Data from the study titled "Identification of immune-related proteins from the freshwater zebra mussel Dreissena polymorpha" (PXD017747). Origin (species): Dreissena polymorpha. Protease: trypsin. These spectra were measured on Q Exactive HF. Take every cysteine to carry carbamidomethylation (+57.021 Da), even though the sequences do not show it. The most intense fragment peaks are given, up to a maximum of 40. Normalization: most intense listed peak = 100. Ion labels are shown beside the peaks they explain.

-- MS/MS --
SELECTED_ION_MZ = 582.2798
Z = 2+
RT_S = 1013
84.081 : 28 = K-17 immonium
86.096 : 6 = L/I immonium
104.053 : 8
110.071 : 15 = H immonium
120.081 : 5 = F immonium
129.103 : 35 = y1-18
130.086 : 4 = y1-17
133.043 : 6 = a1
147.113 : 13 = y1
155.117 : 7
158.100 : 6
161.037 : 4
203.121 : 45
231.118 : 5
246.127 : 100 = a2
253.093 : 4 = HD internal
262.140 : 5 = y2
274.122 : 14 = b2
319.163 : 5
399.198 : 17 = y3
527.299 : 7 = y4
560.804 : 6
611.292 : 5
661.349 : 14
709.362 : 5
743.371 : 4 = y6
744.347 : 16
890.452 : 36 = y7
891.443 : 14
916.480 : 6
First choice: CIFTDKHDK
ID confidence: confident
Modifications: only the fixed ones
Chemical formula: C50H78N14O16S
Bonds covered: 6 of 8
Species: Dreissena polymorpha
Order not shown by the fragments: C1-I2, T4-D5